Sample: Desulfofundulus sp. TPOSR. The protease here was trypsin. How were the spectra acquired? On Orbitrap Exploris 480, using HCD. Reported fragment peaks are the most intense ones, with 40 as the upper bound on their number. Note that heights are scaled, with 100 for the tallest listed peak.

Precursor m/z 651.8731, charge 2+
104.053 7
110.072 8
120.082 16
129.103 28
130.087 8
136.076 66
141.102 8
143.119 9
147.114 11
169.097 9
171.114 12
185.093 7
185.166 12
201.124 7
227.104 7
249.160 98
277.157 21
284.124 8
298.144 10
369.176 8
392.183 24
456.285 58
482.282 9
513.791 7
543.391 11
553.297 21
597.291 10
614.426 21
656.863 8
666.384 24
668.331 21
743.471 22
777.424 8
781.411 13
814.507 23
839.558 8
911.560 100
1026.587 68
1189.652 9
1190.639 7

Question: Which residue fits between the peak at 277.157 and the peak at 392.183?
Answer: The match is aspartate (D): gap 115.026, residue mass 115.027.

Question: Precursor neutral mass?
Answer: Applying (m/z − 1.00728) × 2 yields 1301.732 Da.

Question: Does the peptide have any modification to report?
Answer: Negative.

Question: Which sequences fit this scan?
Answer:
- LYDPAEALALVK [99%]

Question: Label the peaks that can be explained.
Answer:
y1-H2O: 129.103
y1-NH3: 130.087
imm Y: 136.076
PA-CO internal: 141.102
y1: 147.114
PA internal: 169.097
a2: 249.160
b2: 277.157
DPA internal: 284.124
PAE internal: 298.144
PAEA internal: 369.176
b3: 392.183
y9++: 456.285
y5: 543.391
PAEALA internal: 553.297
y6: 614.426
y7: 743.471
y8: 814.507
y9: 911.560
y10: 1026.587
y11: 1189.652

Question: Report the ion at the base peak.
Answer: It is y9 at m/z 911.560: the last 9 residues (PAEALALVK), charge 1+.

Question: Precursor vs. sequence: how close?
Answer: Since the calculated m/z is 651.8688, the error works out to +6.6 ppm.

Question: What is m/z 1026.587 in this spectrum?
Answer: The ion observed at m/z 1026.587 is y10. It represents the last 10 residues (DPAEALALVK), charge 1+.

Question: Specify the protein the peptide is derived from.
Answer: Large ribosomal subunit protein uL1 (rplA, A0A1M6LZI2, Desulfofundulus thermosubterraneus), residues 20 to 31.